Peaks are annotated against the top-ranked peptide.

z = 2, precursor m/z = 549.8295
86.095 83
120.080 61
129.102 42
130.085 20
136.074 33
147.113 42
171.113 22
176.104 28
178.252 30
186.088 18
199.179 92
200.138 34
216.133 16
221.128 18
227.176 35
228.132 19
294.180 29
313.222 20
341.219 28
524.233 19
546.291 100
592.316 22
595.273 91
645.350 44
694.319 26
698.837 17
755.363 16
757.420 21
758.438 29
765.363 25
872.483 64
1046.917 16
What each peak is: [(147.113, "y1 +K"), (546.291, "y5"), (645.350, "y6 +V"), (758.438, "y7 +I"), (872.483, "y8 +N"), (227.176, "b2 +LI"), (341.219, "b3 +N"), (129.102, "y1-H2O"), (130.085, "y1-NH3"), (216.133, "y2-H2O"), (199.179, "a2"), (313.222, "a3"), (200.138, "int. IN-CO"), (228.132, "int. IN"), (86.095, "imm. L/I")]
Rank 1: LINIVPNTSK
Confidence: firm
Modifications: none | Monoisotopic mass: 1097.6445 Da | Explained intensity: 58% | Backbone bonds with an ion: 5 of 9 | Precursor neutral mass: 1097.644 Da | Stretches of unproven order: P6-S9

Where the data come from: Digested with trypsin. The experiment used HCD for fragmentation.